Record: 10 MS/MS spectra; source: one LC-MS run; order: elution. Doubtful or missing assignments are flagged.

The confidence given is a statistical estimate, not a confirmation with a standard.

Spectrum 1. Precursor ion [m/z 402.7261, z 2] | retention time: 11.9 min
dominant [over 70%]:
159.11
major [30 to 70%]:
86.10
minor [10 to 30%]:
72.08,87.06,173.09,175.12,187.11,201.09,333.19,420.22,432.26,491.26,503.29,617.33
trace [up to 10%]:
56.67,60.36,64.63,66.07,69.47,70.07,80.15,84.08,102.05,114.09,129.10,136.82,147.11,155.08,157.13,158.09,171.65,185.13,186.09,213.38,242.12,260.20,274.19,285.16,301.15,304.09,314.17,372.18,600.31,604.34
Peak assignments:
72.08: imm V
87.06: imm N
158.09: y1-NH3+
159.11: a2+
175.12: y1+
186.09: internal NA
187.11: b2+
285.16: internal VNA
301.15: b3+
333.19: y3+
372.18: b4+
432.26: y4+
503.29: y5+
600.31: y6-NH3+
617.33: y6+
Candidates:
1) SVNAVASR selected as M+1	75%

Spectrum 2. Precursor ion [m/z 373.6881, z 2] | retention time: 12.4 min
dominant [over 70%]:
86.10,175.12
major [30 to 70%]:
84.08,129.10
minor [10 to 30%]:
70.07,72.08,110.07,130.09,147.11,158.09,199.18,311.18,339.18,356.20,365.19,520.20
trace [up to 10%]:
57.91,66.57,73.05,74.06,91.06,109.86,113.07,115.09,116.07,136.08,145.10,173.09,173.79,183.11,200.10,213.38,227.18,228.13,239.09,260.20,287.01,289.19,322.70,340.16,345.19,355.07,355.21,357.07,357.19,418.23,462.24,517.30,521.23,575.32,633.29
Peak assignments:
72.08: imm V
84.08: imm K-NH3
129.10: y1-H2O+
130.09: y1-NH3+
147.11: y1+
289.19: y3+
418.23: y4+
517.30: y5+
Candidates:
1) DNVEAAK	80%

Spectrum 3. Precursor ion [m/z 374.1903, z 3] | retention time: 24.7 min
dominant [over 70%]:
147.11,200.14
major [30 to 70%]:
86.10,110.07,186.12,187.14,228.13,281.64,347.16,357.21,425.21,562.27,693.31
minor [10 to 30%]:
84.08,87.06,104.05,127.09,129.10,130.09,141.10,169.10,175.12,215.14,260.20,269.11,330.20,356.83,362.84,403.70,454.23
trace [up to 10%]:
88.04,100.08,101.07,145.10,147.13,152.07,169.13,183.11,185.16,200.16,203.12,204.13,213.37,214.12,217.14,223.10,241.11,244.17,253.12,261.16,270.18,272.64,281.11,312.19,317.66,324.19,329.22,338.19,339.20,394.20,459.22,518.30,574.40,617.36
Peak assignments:
86.10: imm L/I
87.06: a1+
104.05: imm M
110.07: imm H
175.12: y1+
186.12: a2+
214.12: b2+
272.64: y4-H2O++
281.64: y4++
347.16: y5++
403.70: y6++
425.21: y3+
454.23: y7++
562.27: y4+
693.31: y5+
Candidates:
1) NVTIMHSYR	98%
Cleavages seen: 6 of 8

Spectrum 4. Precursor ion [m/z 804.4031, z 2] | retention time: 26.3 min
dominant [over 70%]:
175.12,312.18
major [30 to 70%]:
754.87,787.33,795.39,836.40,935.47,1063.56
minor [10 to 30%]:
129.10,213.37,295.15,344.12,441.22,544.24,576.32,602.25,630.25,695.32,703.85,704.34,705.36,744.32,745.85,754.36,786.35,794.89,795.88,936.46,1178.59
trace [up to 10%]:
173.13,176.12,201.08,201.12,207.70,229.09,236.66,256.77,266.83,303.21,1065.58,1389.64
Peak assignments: no assignments
Candidates: unknown

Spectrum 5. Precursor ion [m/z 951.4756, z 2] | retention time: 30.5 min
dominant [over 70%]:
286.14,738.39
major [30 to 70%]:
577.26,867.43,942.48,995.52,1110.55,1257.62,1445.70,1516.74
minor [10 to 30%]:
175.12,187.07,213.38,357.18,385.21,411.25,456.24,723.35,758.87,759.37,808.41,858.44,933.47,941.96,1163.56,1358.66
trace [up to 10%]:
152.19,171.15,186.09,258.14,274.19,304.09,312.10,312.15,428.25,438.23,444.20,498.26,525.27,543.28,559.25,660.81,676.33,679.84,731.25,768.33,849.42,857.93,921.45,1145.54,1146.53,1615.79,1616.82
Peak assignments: no assignments
Candidates: unidentified

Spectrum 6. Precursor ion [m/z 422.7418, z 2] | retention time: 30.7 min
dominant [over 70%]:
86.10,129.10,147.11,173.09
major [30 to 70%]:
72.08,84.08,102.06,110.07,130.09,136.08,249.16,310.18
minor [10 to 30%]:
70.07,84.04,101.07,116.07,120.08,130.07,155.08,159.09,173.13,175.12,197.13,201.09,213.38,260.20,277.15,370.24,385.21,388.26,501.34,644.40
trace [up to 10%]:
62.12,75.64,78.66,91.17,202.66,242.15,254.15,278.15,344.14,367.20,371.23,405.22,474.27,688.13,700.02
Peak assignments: no assignments
Candidates: not identified

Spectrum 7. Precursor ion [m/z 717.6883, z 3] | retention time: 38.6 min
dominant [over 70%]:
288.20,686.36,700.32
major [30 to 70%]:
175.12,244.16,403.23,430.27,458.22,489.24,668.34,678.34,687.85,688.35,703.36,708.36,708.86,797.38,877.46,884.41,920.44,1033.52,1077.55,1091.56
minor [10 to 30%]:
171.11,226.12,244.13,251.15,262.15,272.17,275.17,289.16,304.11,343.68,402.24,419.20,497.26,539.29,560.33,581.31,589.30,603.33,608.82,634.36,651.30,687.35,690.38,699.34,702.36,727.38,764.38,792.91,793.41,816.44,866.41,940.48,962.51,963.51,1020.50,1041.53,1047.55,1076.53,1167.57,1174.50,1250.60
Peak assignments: no assignments
Candidates: none found

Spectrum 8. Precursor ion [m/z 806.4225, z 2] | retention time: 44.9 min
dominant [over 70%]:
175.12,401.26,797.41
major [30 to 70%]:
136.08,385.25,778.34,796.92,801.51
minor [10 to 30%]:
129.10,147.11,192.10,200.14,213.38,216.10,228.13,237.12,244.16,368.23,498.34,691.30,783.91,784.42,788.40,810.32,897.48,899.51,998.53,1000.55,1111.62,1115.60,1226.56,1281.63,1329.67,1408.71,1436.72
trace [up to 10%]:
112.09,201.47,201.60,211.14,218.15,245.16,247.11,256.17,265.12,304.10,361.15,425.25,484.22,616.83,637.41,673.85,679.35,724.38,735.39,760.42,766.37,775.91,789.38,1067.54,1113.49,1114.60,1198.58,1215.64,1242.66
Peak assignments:
129.10: y1-H2O+
147.11: y1+
200.14: y2-H2O+
218.15: y2+
256.17: b3+
484.22: b5-NH3+
724.38: b15-H2O++
735.39: y14++
760.42: y8+
897.48: y9+
998.53: y10+
1111.62: y11+
1242.66: y12+
1281.63: b13+
Candidates:
1) AALNMLTHTAAGELAK	90%
Cleavages seen: 10 of 15
Likely co-fragmented peptide: YTNTNTDFRLPIR (2+), giving y1+ 175.12, b2+ 265.12, y3+ 385.25, y4+ 498.34, y6+ 801.51, b7+ 810.32, b9+ 1113.49, b12+ 1436.72

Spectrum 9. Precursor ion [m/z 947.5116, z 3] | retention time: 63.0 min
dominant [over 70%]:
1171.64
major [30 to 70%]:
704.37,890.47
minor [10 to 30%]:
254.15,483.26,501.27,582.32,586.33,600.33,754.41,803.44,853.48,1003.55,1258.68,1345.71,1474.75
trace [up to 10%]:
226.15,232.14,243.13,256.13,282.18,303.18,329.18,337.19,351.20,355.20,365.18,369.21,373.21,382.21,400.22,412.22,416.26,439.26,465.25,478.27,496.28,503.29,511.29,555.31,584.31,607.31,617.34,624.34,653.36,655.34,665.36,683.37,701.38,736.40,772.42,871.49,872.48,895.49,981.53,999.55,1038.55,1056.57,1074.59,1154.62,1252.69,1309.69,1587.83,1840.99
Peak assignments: no assignments
Candidates: unknown

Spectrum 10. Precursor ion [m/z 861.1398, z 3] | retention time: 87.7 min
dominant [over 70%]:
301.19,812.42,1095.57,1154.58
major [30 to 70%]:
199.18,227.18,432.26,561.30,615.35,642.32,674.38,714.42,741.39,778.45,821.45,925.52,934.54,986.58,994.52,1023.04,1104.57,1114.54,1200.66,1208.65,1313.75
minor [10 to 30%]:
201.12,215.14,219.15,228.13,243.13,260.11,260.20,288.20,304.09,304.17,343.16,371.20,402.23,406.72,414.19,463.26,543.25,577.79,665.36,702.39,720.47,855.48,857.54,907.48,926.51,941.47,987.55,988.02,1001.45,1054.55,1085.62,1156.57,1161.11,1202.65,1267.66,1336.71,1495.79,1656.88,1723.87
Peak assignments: no assignments
Candidates: no peptide assigned
Several fragments fit a peptide of similar m/z: MVHNGIEYGLMQLTSEIYDVLR (3+), giving y2+ 288.20, y5+ 665.36, y6+ 778.45, y8+ 994.52, b9+ 1001.45, y9+ 1095.57, b10+ 1114.54, y10+ 1208.65, y11+ 1336.71

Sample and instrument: Source species: Maribacter sp. MAR_2009_72. Sample conditions: strain: MAR_2009_72 (DSM 29384); material: cells; medium: HaHa_100V with 0.3 g/L casamino acids; treatment: galactose; dose: 2 g/L; time: harvest at OD600 0.25. Peptides were generated by digestion with trypsin. Acquired on Q Exactive HF with HCD.